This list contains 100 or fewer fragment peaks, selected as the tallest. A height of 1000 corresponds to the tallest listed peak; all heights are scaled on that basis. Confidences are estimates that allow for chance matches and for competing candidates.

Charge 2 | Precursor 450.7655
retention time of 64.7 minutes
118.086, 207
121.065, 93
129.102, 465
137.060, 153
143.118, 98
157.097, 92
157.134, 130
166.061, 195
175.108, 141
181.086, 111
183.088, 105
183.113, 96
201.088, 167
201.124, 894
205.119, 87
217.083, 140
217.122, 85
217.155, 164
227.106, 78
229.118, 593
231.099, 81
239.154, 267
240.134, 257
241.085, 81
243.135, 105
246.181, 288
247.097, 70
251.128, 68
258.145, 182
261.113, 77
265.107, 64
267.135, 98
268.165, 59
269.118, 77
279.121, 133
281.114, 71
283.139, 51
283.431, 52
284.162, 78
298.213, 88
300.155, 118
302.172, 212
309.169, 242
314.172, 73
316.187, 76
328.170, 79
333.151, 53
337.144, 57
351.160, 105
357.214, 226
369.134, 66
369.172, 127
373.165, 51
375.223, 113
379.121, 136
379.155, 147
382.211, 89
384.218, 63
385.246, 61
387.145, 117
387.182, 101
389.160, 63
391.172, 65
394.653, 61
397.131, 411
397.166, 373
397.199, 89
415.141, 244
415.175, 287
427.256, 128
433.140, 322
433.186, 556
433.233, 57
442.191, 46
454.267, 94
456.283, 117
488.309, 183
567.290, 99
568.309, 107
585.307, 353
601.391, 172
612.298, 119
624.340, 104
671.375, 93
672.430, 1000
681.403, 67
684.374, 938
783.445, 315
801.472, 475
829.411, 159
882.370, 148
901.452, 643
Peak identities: y1+ at 118.09; y2+ at 217.16; b2-H2O+ at 240.13; b2+ at 258.15; y3-H2O+ at 298.21; b3+ at 357.21; b4+ at 454.27; b5+ at 585.31; b6+ at 684.37; b7+ at 783.45
Best hit: KEVPMVVV
Confidence: very high, 99%
Molecular formula: C41H73N9O11S
Calculated mass: 899.5150 Da
Precursor mass error: +1.6 ppm
Share of listed intensity explained: 17%
Bonds covered: 6 of 7
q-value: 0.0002
Source protein: Ribosome-binding protein 1 (RRBP1, Q9P2E9)
Neutral mass: 899.516 Da
Order taken from the database: K1-E2
Probable co-eluting peptide: VEAILEKV, 2+, precursor 450.77. Ions: b2+ at 229.12; y2+ at 246.18; b3+ at 300.16; y3+ at 375.22; y4+ at 488.31; y5+ at 601.39; y6+ at 672.43; y7+ at 801.47

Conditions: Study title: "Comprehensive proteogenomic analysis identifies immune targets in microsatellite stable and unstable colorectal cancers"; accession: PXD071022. Organism: Homo sapiens. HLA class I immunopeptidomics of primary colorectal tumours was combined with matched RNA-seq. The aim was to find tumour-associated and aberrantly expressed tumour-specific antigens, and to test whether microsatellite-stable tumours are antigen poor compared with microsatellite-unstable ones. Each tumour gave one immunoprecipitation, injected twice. Recorded for this sample: material: primary tumor tissue (large intestine); clinical group: mucinous adenocarcinoma; extract: HLA class I peptides (W6/32 immunoprecipitation). Digestion: none; peptides measured without protease treatment. The instrument in this experiment was Orbitrap Ascend.